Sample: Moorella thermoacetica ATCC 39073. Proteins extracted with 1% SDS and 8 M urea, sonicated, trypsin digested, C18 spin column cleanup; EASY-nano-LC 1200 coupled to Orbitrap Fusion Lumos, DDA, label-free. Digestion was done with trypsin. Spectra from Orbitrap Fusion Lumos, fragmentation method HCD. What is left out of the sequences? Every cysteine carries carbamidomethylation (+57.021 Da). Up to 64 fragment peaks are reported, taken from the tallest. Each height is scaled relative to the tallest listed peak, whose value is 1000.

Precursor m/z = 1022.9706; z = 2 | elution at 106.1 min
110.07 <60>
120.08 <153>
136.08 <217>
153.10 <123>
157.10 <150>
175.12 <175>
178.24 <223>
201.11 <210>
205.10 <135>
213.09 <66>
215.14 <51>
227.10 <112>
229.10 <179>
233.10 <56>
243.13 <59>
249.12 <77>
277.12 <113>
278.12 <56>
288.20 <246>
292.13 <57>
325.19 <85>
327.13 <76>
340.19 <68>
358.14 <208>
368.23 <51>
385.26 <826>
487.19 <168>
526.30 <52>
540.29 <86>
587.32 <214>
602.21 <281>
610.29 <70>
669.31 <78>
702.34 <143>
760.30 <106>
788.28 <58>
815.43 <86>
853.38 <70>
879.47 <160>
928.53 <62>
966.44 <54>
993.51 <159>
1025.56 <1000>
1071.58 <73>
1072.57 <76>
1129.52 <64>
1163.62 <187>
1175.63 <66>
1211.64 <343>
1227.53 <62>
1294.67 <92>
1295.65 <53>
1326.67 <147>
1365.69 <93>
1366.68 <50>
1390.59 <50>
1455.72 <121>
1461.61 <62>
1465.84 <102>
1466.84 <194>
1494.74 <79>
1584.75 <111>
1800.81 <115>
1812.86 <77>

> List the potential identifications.
- TMPMEEDWPLLDSDPLR [firm]

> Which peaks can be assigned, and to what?
mz,ion
1025.56,y9
385.26,y3
1211.64,y10
602.21,int PMEED
288.20,y2
587.32,y5
201.11,int MP-CO
358.14,int PME
229.10,int MP
175.12,y1
487.19,int PMEE
1326.67,y11
702.34,y6
205.10,a2
1455.72,y12
1584.75,y13
815.43,y7
1812.86,y15
213.09,int DP
233.10,b2
368.23,y3-NH3

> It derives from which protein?
Aspartate--tRNA(Asp/Asn) ligase (aspS, Q2RHW1), residues 460 to 476; it is shared, with other genes numbering 1.